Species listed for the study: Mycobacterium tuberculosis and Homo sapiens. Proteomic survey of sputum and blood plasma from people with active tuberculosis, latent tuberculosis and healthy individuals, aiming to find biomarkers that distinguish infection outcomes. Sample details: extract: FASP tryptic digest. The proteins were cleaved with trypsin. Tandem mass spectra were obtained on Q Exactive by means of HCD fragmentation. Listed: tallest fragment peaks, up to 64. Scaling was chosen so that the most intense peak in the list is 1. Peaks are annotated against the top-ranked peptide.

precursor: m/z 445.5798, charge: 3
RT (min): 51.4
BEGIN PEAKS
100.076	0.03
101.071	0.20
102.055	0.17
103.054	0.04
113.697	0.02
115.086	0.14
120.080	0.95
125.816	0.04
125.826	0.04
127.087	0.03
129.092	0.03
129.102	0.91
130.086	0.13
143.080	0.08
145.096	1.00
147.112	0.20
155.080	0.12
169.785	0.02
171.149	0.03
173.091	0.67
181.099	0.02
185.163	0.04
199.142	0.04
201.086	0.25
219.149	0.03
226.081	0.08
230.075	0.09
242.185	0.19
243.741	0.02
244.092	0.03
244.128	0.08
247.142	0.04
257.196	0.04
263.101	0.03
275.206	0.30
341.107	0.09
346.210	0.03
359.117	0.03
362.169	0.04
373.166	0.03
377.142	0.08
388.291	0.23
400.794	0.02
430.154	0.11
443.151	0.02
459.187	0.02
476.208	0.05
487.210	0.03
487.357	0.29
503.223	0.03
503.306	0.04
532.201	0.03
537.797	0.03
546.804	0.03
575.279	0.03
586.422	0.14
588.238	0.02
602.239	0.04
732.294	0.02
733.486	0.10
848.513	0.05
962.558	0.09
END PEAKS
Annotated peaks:
147.11 → y1
275.21 → y2
388.29 → y3
487.36 → y4
586.42 → y5
733.49 → y6
848.51 → y7
962.56 → y8
173.09 → b2
244.13 → b3
373.17 → b4
487.21 → b5
602.24 → b6
129.10 → y1-H2O
130.09 → y1-NH3
257.20 → y2-H2O
537.80 → y9-NH3(2+)
155.08 → b2-H2O
732.29 → b7-NH3
145.10 → a2
115.09 → int(AA-CO)
143.08 → int(AA)
171.15 → int(VV-CO)
199.14 → int(VV)
201.09 → int(AE)
219.15 → int(FV-CO)
226.08 → int(EN-H2O)
230.08 → int(ND)
242.19 → int(LK)
244.09 → int(EN)
247.14 → int(FV)
263.10 → int(DF)
341.11 → int(END-H2O)
346.21 → int(FVV)
359.12 → int(END)
362.17 → int(DFV)
377.14 → int(NDF)
430.15 → int(AEND)
476.21 → int(NDFV)
102.06 → immonium E
120.08 → immonium F
Assignment: TAAENDFVVLKK (99%)
PTMs: none | Chemical formula: C60H99N15O19 | Precursor error: -4.9 ppm | Share of listed intensity explained: 90% | Backbone bonds with an ion: 10 of 11 | Taxon: Homo sapiens | Measured neutral mass: 1333.718 Da